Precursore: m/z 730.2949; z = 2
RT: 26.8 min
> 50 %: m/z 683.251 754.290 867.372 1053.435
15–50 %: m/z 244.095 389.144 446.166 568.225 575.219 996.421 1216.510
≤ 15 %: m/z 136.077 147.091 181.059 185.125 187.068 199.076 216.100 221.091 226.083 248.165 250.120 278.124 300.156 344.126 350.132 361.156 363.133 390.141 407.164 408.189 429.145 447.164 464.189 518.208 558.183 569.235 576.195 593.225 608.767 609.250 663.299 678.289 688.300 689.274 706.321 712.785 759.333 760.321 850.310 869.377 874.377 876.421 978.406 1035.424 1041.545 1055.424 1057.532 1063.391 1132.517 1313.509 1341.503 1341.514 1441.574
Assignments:
mz,ion
754.29,y6
867.37,y7
683.25,y5
1053.44,y9
446.17,b4-H2O
1216.51,y10
244.10,b2
568.23,y4
389.14,b3-H2O
575.22,b5-H2O
996.42,y8
608.77,y10^2
408.19,y3
593.23,b5
1035.42,y9-H2O
576.20,b5-NH3
759.33,b7-H2O
136.08,Imm-Y
688.30,b6-H2O
226.08,b2-H2O
706.32,b6
300.16,int GEL
248.17,y2
689.27,b6-NH3
407.16,b3
978.41,y8-H2O
464.19,b4
518.21,y9-H2O^2
874.38,b8-H2O
216.10,a2
760.32,b7-NH3
1313.51,y11-NH3
Peptide: ENYGELADC[+57.0215]C[+57.0215]TK
Probability correct: 99%
Close rivals: none found
Modifications: carbamidomethylation on C9 and carbamidomethylation on C10; Matched intensity: 83%; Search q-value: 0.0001; Residues whose order the peaks leave open: E1-N2, T11-K12

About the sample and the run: Protein cleavage by trypsin.